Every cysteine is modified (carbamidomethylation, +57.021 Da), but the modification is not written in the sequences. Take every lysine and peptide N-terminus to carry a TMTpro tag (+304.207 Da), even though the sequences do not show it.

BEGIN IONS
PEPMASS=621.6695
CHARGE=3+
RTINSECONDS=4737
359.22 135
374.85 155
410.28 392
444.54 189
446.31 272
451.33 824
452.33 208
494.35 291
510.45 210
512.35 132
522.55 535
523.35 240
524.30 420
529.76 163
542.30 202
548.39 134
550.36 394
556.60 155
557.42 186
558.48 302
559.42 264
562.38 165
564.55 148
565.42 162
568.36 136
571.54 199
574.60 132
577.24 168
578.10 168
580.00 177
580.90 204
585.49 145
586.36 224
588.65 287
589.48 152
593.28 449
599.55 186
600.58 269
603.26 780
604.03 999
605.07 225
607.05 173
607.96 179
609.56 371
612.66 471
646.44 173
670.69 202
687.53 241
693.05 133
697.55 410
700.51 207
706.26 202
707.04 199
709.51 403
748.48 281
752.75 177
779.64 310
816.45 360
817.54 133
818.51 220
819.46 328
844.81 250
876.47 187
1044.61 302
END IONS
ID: EQWAN(deam)LEQLSAIR
Confidence: good
Chemical formula: C76[13C]7H132N20[15N]2O26 | Calculated monoisotopic mass: 1861.9859 Da | Error: +0.4 ppm | Share of listed intensity explained: 25% | Cleavages seen: 8 of 12 | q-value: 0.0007 | Organism: Homo sapiens | Stretches of unproven order: E1-Q2, N5-L6, A11-R13
Peak labels: 359.22 y3+ +AIR | 446.31 y4+ +S | 559.42 y5+ +L | 687.53 y6+ +Q | 816.45 y7+ +E | 1044.61 y9+ +N(deam)L | 558.48 y10++ +A | 562.38 b2+ +EQ | 748.48 b3+ +W | 819.46 b4+ +A | 524.30 b6++ +N(deam)L | 709.51 b9++ +EQL | 580.00 b7-H2O++ | 700.51 b9-H2O++ | 779.64 b11-H2O++ | 817.54 y7+ isotope

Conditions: Organism of origin: Homo sapiens. Conditions of this sample: material: retina (macular punch inferior to fovea); mixed in multiplex: post-mortem interval 12 h and 18 h, 7 donors; fraction: high pH fraction 24% acetonitrile. The proteins had been digested by trypsin. Fragmentation was carried out by CID, with Orbitrap Eclipse as the instrument. Fragments were measured at unit resolution, so match them within 0.5 m/z.